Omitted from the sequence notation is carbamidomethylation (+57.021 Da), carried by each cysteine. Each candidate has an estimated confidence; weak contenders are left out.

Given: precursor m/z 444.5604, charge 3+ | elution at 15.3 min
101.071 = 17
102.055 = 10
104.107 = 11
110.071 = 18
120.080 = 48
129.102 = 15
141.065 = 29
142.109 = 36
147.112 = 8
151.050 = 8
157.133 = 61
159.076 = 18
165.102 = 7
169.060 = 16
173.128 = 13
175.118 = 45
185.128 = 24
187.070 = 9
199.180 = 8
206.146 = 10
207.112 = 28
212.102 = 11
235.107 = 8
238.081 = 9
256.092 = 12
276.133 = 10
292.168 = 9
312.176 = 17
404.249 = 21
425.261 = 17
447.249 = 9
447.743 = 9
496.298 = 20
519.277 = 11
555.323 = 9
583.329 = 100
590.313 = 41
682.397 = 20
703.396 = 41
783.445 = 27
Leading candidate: [+42.0106]-GSSFQTVSALHR (good, 85%)
Molecular formula: C57H90N18O19
Theoretical neutral mass: 1330.6630 Da
Precursor error: -2.7 ppm
Explained intensity: 64%
Bonds covered: 8 of 11
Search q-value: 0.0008
Precursor neutral mass: 1330.659 Da
Interpreted peaks:
101.071 = 17 [imm(Q)]
102.055 = 10 [n/a]
104.107 = 11 [n/a]
110.071 = 18 [imm(H)]
120.080 = 48 [imm(F)]
129.102 = 15 [n/a]
141.065 = 29 [n/a]
142.109 = 36 [n/a]
147.112 = 8 [n/a]
151.050 = 8 [n/a]
157.133 = 61 [internal AL-CO]
159.076 = 18 [a2]
165.102 = 7 [n/a]
169.060 = 16 [b2-H2O]
173.128 = 13 [n/a]
175.118 = 45 [y1]
185.128 = 24 [internal AL]
187.070 = 9 [b2]
199.180 = 8 [n/a]
206.146 = 10 [n/a]
207.112 = 28 [internal SF-CO]
212.102 = 11 [n/a]
235.107 = 8 [internal SF]
238.081 = 9 [n/a]
256.092 = 12 [b3-H2O]
276.133 = 10 [internal FQ]
292.168 = 9 [y5^2]
312.176 = 17 [y2]
404.249 = 21 [n/a]
425.261 = 17 [y3]
447.249 = 9 [y8-H2O^2]
447.743 = 9 [y8-NH3^2]
496.298 = 20 [y4]
519.277 = 11 [n/a]
555.323 = 9 [n/a]
583.329 = 100 [y5]
590.313 = 41 [n/a]
682.397 = 20 [y6]
703.396 = 41 [n/a]
783.445 = 27 [y7]

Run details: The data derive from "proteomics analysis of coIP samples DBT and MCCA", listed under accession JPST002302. Origin (species): Mus musculus. Co-immunoprecipitation proteomics from mouse hearts to examine interaction partners of BCKDH complex component DBT and of MCCA in wild type versus mitolnc-deficient mice. Specific antibody pull-downs are compared with IgG control pull-downs, with three biological replicates per group, each analysed as several runs. Experimental condition: genotype: wild type; treatment: anti-MCCA antibody pull-down. The protease here was trypsin. How were the spectra acquired? On Q Exactive, using HCD.